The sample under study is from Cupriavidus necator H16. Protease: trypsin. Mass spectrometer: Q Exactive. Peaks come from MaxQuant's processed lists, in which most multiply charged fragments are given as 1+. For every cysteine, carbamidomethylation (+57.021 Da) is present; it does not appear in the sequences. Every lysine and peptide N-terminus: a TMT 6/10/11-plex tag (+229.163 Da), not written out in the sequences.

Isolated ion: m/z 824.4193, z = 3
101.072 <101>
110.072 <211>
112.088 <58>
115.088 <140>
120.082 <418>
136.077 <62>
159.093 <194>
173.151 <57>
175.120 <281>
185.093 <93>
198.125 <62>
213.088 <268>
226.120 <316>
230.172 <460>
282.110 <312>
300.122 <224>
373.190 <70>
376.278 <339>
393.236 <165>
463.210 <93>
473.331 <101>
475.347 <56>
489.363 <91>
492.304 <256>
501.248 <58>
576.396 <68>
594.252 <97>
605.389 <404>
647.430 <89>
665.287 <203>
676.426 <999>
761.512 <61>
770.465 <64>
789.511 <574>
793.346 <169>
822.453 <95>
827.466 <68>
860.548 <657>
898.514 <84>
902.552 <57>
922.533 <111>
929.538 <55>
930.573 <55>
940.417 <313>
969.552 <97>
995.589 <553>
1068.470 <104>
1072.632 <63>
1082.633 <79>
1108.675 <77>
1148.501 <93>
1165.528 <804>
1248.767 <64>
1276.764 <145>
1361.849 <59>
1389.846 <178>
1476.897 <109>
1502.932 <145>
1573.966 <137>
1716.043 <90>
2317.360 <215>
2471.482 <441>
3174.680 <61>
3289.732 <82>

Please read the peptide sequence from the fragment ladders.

The precursor ion (m/z 824.4193, charge 3+) has a neutral mass of 2470.236 Da.

y fragments, read from the C-terminus, starting with one water and one proton (19.018):
y1 175.120: +156.102 = R
y3 463.210: +288.090 = maybe C(+57.02) + Q; order not shown
y4 594.252: +131.042 = M
y5 665.287: +71.035 = A
y6 793.346: +128.059 = Q
y7 940.417: +147.071 = F
y8 1068.470: +128.053 = Q
y9 1165.528: +97.058 = P
From the final y ion to the whole peptide (MH+): 1305.72 = an unassigned stretch

b-ion ladder, read starting at the N-terminus, from a single proton (1.007):
b1 393.236: +392.229 = Y with the terminal +229.16
b2 492.304: +99.068 = V
b3 605.389: +113.085 = L/I
b4 676.426: +71.037 = A
b5 789.511: +113.085 = L/I
b6 860.548: +71.037 = A
b8 1072.632: +212.084 = maybe D + P; order not shown

Joining the ladders at b 1072.632 and y 1165.528: 234.09 = maybe A + Y, or F + S; order not shown

So far the sequence reads YVLALA<gap 212.084><gap 234.09>PQFQAM<gap 288.090>R, with masses in place of the unread parts. Any L could be I.

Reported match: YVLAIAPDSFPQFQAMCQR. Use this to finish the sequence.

PD accounts for the 212.084 gap (calc. 212.080).
SF accounts for the 234.09 gap (calc. 234.100).
C(+57.02)Q accounts for the 288.090 gap (calc. 288.089).
Total: 2470.234 Da calculated, 2470.236 Da from the precursor.

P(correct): 0.99
Peak assignments: imm Q 101.07; imm R-NH3 112.09; imm F 120.08; imm Y 136.08; y1 175.12; int. PD-CO 185.09; int. PQ-CO 198.13; int. PD 213.09; int. PQ 226.12; whole tag 230.17; int. PDS-H2O 282.11; int. PDS 300.12; int. FPQ 373.19; b1 393.24; y3 463.21; b2 492.30; int. PQFQ 501.25; y4 594.25; b3 605.39; y5 665.29; b4 676.43; a5 761.51; b5 789.51; y6 793.35; b6 860.55; y7 940.42; y8 1068.47; b8 1072.63; y9-NH3 1148.50; y9 1165.53